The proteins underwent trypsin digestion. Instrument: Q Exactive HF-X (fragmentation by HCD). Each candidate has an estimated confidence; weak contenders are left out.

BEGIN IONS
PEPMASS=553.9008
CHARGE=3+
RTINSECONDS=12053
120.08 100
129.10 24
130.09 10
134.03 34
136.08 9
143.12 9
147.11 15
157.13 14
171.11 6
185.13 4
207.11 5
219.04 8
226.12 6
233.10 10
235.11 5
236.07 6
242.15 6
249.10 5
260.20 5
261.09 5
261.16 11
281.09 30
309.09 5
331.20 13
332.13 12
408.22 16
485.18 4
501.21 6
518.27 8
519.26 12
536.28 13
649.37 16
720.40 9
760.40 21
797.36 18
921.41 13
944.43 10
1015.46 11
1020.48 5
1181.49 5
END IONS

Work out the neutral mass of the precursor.
1658.681 Da, i.e. (m/z − 1.00728) × 3.

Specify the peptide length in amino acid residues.
It contains 13 residues.

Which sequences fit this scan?
FC[Carboxymethyl]GLC[Carboxymethyl]VC[Carboxymethyl]PC[Carboxymethyl]NKLK
Estimated confidence: 0.99

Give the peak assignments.
imm F (120.08), a2 (281.09), y1-H2O (129.10), y6 (760.40), y1 (147.11), y7 (921.41), internal C[Carboxymethyl]GL (332.13), y1-NH3 (130.09), internal PC[Carboxymethyl]NK (501.21), b2 (309.09), y8 (1020.48), y2 (260.20), y9 (1181.49)

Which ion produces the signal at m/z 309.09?
Ion: b2. m/z: 309.09. Corresponds to the first 2 residues (FC), charge 1+.

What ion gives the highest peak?
Ion: imm F. m/z: 120.08. Corresponds to the immonium ion of phenylalanine.